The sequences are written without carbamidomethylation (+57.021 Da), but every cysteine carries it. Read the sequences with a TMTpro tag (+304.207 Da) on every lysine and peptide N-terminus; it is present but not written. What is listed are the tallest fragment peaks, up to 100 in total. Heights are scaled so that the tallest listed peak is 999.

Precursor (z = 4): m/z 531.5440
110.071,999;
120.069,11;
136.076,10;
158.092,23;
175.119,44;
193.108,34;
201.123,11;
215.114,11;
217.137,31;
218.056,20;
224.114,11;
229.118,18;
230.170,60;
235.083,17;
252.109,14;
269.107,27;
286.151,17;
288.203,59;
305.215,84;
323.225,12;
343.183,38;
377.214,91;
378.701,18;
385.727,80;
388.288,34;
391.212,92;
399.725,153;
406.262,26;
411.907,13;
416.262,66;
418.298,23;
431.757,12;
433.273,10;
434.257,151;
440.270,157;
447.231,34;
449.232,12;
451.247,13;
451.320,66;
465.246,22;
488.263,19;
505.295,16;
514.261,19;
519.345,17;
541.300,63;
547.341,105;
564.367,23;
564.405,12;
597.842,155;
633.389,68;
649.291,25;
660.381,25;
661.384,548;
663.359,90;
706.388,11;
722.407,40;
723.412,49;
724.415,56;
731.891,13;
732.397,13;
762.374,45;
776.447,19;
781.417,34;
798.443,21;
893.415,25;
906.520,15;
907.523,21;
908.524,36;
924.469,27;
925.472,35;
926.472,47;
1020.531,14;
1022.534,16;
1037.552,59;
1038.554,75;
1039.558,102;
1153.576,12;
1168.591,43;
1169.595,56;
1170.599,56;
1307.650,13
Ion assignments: {"y1": 451.320, "y5^2": 440.270, "y7^2": 541.300, "y8^2": 597.842, "y9^2": 663.359, "y10^2": 731.891, "y10^3": 488.263, "b1": 434.257, "b2": 547.341, "b3": 661.384, "b4": 798.443, "b4^2": 399.725, "b5^2": 465.246, "y5-NH3^2": 431.757, "b4-NH3": 781.417, "b4-NH3^2": 391.212, "a1": 406.262, "a2": 519.345, "a3": 633.389, "LS internal": 201.123, "NH-CO internal": 224.114, "NH internal": 252.109, "HM internal": 269.107, "imm. H": 110.071, "intact tag": 305.215, "y10^2 iso1": 732.397}
Putative IDs:
- ELNHMLSDTGNRK - 99%
Calculated monoisotopic mass: 2122.1450 Da
Precursor error: +0.9 ppm
Cleavages seen: 8 of 12
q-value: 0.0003
Species: Homo sapiens
Order taken from the database: S7-D8, T9-R12

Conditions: The sample was obtained from Homo sapiens. The study asks how a gain-of-function mutation in the ubiquitin ligase adaptor KLHL24 causes heart failure. It compares patient-derived induced pluripotent stem cell cardiomyocytes carrying the mutation with gene-repaired isogenic controls by TMT proteomics, and patient left ventricle tissue with control tissue by label-free proteomics. Proteins were subjected to digestion with trypsin. Instrument = Orbitrap Exploris 480; fragmentation = HCD.